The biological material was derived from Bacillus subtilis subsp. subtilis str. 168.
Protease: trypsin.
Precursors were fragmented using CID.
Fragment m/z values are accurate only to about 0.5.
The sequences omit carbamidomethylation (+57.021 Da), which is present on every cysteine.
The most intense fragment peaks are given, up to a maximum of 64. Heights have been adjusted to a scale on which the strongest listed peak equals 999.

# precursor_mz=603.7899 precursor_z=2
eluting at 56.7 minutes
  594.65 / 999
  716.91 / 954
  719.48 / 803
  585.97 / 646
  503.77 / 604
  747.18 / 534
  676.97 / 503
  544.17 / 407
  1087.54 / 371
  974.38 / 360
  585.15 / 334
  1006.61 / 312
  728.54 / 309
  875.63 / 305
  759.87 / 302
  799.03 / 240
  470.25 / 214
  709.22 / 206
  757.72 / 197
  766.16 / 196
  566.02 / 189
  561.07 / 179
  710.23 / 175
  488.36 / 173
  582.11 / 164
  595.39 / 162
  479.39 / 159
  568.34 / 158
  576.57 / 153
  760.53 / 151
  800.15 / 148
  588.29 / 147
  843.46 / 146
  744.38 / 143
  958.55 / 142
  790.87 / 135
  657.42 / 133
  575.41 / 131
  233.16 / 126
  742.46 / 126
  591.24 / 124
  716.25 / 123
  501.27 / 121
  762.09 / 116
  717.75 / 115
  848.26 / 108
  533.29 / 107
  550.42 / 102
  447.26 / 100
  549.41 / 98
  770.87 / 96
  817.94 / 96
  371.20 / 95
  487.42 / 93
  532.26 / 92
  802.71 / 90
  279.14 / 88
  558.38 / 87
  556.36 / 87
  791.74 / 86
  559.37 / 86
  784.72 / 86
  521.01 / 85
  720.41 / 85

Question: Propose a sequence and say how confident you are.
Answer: VMTDPIADMLT
ID confidence: 99%

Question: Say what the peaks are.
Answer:
233.16: y2
447.26: b4
479.39: y4
532.26: y5-H2O
544.17: b5
550.42: y5
594.65: parent-H2O^2
657.42: b6
728.54: b7
760.53: y7
843.46: b8
875.63: y8
974.38: b9
1087.54: b10

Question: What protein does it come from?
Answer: Small ribosomal subunit protein uS8 (rpsH, P12879), residues 2 to 12.

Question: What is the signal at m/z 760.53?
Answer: m/z 760.53 represents y7, namely the last 7 residues (PIADMLT), charge 1+.

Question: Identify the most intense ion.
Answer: The peak at m/z 594.65 is parent-H2O^2: the whole peptide after loss of water.